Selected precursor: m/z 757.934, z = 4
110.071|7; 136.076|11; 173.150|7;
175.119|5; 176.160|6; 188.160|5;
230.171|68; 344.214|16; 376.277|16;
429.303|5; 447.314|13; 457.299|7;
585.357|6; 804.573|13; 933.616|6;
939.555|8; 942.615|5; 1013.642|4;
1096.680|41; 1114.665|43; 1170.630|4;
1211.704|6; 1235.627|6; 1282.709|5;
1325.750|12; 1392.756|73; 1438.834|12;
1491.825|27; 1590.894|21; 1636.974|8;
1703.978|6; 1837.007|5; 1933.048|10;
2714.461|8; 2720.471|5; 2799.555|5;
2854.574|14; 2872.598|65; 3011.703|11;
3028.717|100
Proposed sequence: (tmt)-NIQK(tmt)GDYDVVINDYEK(tmt)AK(tmt)
Confidence in the match: 0.99
PTMs: a TMT 6/10/11-plex tag on the N-terminus, a TMT 6/10/11-plex tag on K4, a TMT 6/10/11-plex tag on K16 and a TMT 6/10/11-plex tag on K18 | Elemental formula: C125[13C]16H226N28[15N]4O40 | Monoisotopic mass: 3027.7052 Da | Matched intensity: 76% | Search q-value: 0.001 | Taxon: Homo sapiens | Stretches of unproven order: G5-D6, Y7-D8
Fragment ions:
mz,ion
376.277,y1
447.314,y2
804.573,y3
933.616,y4
1096.680,y5
1211.704,y6
1325.750,y7
1438.834,y8
1636.974,y10
344.214,b1
457.299,b2
585.357,b3
942.615,b4
1114.665,b6
1392.756,b8
1491.825,b9
1590.894,b10
1703.978,b11
1933.048,b13
1282.709,b16-18^2
429.303,a2
3028.717,prec
136.076,Imm-Y
230.171,tag ion

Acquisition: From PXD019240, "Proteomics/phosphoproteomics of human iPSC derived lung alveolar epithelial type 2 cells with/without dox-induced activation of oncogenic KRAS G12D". The sample analysed here came from Homo sapiens. Sample conditions: strain: iPSC line with NKX2-1 GFP and SFTPC tdTomato reporters; material: iPSC-derived alveolar epithelial type 2 cells; genotype: doxycycline-inducible KRAS G12D in AAVS1; extract: whole proteome; tmt mix: doxycycline vs vehicle. Proteolytic enzyme: trypsin. Instrument | Q Exactive HF-X. Peaks come from MaxQuant's processed lists, in which most multiply charged fragments are given as 1+.